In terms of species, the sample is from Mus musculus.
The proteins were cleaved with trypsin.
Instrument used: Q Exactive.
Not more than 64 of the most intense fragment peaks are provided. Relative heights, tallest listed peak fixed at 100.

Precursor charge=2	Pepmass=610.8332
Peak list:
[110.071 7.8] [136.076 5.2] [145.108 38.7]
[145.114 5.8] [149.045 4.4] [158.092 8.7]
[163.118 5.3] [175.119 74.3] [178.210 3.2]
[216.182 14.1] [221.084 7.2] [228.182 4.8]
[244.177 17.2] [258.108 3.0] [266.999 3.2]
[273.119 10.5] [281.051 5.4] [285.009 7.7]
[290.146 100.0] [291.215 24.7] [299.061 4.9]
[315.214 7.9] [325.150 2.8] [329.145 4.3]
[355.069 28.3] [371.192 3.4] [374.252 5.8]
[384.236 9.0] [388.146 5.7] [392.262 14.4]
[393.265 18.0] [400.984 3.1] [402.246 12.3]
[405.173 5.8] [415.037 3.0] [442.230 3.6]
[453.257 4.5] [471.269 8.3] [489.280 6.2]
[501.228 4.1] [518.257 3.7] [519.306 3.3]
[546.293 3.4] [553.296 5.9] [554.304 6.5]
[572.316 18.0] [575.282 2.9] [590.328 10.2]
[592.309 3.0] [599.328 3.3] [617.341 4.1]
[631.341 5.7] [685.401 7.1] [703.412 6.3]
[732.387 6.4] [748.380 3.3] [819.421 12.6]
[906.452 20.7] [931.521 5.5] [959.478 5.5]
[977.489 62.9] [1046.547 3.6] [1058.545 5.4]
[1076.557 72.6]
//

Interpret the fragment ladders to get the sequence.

The precursor appears at m/z 610.8332 with charge 2+; its neutral mass is 1219.652 Da.

With water plus a proton (19.018) as the starting point, the y ladder from the C-terminus reads:
y1 175.119: +156.101 = R
y2 290.146: +115.027 = D
y3 405.173: +115.027 = D
y4 518.257: +113.084 = L/I
y5 631.341: +113.084 = L/I
y6 732.387: +101.046 = T
y7 819.421: +87.034 = S
y8 906.452: +87.031 = S
y9 977.489: +71.037 = A
What is left from the last y ion to MH+: 243.17 = V with the terminal +144.10

b fragments, read from the N-terminus, starting with one proton (1.007):
b1 244.177: +243.170 = V with the terminal +144.10
b2 315.214: +71.037 = A
b3 402.246: +87.032 = S
b4 489.280: +87.034 = S
b5 590.328: +101.048 = T
b6 703.412: +113.084 = L/I
b8 931.521: +228.109 = tentatively D + L/I, or E + V, or M + P, order unknown
b9 1046.547: +115.026 = D
Remainder from the last b ion to MH+ minus water: 156.10 = R

The peptide comes out as [iTRAQ4plex]-VASSTLLDDR, calculated mass 1219.653 Da. The steps do not tell L from I, so the letters chosen there are not shown by the ladders.

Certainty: 0.99
Peak labels:
* 145.11 = cleaved tag
* 158.09 = y1-NH3
* 175.12 = y1
* 216.18 = a1
* 244.18 = b1
* 273.12 = y2-NH3
* 290.15 = y2
* 315.21 = b2
* 374.25 = a3
* 384.24 = b3-H2O
* 388.15 = y3-NH3
* 402.25 = b3
* 405.17 = y3
* 471.27 = b4-H2O
* 489.28 = b4
* 501.23 = y4-NH3
* 518.26 = y4
* 572.32 = b5-H2O
* 590.33 = b5
* 631.34 = y5
* 685.40 = b6-H2O
* 703.41 = b6
* 732.39 = y6
* 819.42 = y7
* 906.45 = y8
* 931.52 = b8
* 959.48 = y9-H2O
* 977.49 = y9
* 1046.55 = b9